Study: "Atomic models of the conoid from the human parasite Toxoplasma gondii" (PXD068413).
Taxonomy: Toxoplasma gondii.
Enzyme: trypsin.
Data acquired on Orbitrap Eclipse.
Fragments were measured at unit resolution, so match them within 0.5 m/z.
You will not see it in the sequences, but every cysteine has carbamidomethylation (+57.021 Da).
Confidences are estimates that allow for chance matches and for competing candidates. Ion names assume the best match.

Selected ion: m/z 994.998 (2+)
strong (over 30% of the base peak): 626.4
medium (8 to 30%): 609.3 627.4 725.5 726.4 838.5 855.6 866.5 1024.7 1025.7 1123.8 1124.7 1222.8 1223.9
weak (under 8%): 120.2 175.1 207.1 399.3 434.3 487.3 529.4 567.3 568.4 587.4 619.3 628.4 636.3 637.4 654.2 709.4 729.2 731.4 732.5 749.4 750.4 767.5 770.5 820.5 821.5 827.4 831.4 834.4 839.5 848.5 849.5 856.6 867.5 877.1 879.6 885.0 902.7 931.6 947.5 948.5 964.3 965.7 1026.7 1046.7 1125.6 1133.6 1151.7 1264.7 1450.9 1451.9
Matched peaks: y1 175.1, y4 529.4, y5 626.4, y6 725.5, y7 838.5, y8 1024.7, y9 1123.8, y10 1222.8, y12 1450.9, b6 654.2, b7 767.5, b8 866.5, b10 1151.7, b11 1264.7, y5-NH3 609.3, b6-H2O 636.3, b7-H2O 749.4, b8-H2O 848.5, b9-H2O 947.5, b10-H2O 1133.6, immonium F 120.2, y5 13C 627.4, y6 13C 726.4, y7 13C 839.5, b8 13C 867.5, b9-H2O 13C 948.5, y8 13C 1025.7, y9 13C 1124.7, y10 13C 1223.9
ID: SFGSCDLVVWLVPPQER (99%)
Modified residues: only the fixed ones
Formula: C90H137N23O26S
Share of listed intensity explained: 72%
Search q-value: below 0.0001
Source protein: GYF domain-containing protein (TGME49_311880, A0A125YI95)
Position in protein: 202-218
Observed mass: 1987.981 Da